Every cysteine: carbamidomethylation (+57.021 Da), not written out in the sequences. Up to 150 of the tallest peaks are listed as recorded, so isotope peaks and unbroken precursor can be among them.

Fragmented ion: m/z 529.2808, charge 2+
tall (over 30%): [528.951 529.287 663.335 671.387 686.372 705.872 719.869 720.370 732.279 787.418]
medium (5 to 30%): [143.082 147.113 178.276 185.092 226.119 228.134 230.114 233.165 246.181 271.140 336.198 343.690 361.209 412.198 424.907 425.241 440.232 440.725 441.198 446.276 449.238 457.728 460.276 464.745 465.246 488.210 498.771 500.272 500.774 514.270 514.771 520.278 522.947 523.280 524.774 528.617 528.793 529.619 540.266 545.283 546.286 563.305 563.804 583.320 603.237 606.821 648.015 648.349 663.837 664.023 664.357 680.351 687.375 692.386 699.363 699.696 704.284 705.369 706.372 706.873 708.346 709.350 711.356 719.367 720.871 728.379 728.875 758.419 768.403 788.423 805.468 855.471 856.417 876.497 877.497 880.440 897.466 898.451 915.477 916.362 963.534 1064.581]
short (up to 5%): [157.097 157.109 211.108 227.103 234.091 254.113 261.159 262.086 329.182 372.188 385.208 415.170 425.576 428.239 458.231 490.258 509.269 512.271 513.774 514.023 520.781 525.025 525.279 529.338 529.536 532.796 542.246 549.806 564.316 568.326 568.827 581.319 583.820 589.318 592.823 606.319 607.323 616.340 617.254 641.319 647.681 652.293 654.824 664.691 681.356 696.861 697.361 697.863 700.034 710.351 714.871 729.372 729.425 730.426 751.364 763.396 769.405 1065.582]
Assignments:
- 143.082: b1
- 147.113: y1
- 246.181: y2
- 254.113: b2-NH3
- 271.140: b2
- 343.690: y6(2+)
- 361.209: y3
- 372.188: b3
- 385.208: y7-H2O(2+)
- 441.198: internal PEVD
- 449.238: y8-H2O(2+)
- 460.276: y4
- 520.278: precursor-H2O(2+)
- 520.781: precursor-H2O(2+) isotope
- 540.266: internal PEVDV
- 589.318: y5
- 686.372: y6
- 687.375: y6 isotope
- 787.418: y7
- 788.423: y7 isotope
- 897.466: y8-H2O
- 898.451: y8-NH3
- 915.477: y8
ID: (carb)-VQTPEVDVK
Confidence: probable, 90%
Modified residues: carbamylation on the N-terminus; Elemental formula: C45H76N12O17; Precursor error: +1.8 ppm; Share of listed intensity explained: 21%; Order not fixed by the main ion series: none

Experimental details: Species listed for the study: Homo sapiens and Mus musculus. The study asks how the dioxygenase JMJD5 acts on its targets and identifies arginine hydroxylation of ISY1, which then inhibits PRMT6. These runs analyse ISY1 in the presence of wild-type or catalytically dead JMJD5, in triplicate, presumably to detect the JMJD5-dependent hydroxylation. Sample conditions: genotype: JMJD5 wild type. The peptides come from proteins digested with trypsin. Setup: Orbitrap Fusion Lumos, HCD.